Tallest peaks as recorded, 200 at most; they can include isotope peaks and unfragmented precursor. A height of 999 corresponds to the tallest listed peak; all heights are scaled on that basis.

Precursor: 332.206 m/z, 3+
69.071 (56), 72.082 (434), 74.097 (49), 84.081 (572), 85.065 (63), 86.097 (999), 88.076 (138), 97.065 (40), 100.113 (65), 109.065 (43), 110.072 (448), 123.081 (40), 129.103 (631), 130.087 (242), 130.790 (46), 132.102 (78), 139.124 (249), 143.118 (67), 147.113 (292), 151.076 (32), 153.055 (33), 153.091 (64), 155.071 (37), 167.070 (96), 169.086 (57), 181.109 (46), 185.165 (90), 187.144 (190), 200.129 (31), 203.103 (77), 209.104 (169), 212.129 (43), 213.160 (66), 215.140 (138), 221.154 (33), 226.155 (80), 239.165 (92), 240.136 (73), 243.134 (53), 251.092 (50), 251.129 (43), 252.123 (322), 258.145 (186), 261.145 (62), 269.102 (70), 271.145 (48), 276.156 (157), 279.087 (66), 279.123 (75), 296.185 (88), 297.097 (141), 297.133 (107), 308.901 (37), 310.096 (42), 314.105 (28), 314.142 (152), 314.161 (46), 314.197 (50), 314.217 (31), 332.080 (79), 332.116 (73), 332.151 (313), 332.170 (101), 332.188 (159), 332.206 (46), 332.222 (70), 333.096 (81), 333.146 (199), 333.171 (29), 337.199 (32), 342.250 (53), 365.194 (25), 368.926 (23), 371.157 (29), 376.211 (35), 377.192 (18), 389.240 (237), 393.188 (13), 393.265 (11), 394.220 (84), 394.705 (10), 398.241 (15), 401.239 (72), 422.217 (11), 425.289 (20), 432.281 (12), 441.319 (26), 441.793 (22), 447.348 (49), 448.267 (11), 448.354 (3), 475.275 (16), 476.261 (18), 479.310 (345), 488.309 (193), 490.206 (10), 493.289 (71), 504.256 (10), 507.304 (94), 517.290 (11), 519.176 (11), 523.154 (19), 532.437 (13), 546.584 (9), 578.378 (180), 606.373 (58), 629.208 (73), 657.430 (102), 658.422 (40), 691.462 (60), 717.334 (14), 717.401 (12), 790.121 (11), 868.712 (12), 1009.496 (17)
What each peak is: y1 147.113 | y2 276.156 | y3 389.240 | y4 488.309 | b2 209.104 | b3 337.199 | b4 394.220 | b5 507.304 | b6 606.373 | y1-H2O 129.103 | y1-NH3 130.087 | y2-H2O 258.145 | b4-H2O 376.211 | b4-NH3 377.192 | a2 181.109 | a5 479.310 | a6 578.378 | parent 3+ 332.206 | immonium V 72.082 | immonium K-NH3 84.081 | immonium L/I 86.097 | immonium H 110.072
Proposed peptides:
1) HAKGIVLEK [99%]
Modified residues: none
Explained intensity: 49%
Bonds covered: 7 of 8
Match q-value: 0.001
From protein: Small ribosomal subunit protein uS12 (RPS23, P62266)
Residues: 46-54
Organism: Homo sapiens
Observed mass: 993.596 Da

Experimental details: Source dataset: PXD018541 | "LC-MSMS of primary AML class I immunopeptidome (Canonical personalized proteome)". Source organism: Homo sapiens. Sample details: material: leukemic blasts; clinical group: acute myeloid leukemia; extract: MHC class I peptides. The samples were not digested with a protease. The spectra were recorded on Q Exactive HF.